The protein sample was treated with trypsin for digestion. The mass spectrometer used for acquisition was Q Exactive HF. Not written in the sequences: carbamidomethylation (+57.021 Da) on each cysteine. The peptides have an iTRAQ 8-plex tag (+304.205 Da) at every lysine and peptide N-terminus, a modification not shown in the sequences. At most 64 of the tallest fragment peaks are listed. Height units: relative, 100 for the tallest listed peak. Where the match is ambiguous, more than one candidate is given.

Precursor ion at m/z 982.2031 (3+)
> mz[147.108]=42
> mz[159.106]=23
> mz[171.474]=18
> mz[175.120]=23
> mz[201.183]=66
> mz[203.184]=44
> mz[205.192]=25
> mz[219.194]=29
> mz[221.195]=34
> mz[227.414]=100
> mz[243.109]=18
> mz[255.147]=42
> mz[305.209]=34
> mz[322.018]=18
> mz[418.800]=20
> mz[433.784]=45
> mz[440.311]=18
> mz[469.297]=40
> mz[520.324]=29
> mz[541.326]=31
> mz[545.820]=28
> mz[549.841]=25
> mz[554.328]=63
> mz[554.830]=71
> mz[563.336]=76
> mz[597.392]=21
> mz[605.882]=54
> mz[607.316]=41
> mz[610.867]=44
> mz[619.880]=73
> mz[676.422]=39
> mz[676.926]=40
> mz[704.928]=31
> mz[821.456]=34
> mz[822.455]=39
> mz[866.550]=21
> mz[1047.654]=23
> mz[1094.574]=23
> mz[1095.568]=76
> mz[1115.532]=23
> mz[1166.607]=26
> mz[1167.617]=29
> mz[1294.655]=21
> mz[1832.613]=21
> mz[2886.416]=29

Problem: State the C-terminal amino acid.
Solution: R, arginine.

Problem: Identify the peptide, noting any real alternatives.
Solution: KEATSLLGENQALCTITSFPR 99%

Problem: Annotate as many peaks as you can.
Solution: y1+ at 175.12 | y5+ at 607.32 | y7+ at 821.46 | y9+ at 1094.57 | b2+ at 866.55 | b2++ at 433.78 | b3++ at 469.30 | b5++ at 563.34 | b6++ at 619.88 | b7++ at 676.42 | b8++ at 704.93 | y2-NH3+ at 255.15 | y20-H2O++ at 1095.57 | b5-H2O++ at 554.33 | b5-NH3++ at 554.83 | b6-H2O++ at 610.87 | int NQ at 243.11 | b7++ isotope at 676.93

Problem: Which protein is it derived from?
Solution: Glutamate--cysteine ligase (GCLC, A0A452EGJ1), residues 129 to 149; it is shared, with other genes numbering 1.

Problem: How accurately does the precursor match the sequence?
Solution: Taking 982.2056 as the calculated m/z, the error equals -2.5 ppm.

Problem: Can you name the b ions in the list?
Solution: b2, b3, b5, b6, b7 and b8.

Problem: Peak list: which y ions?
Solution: y1, y5, y7 and y9.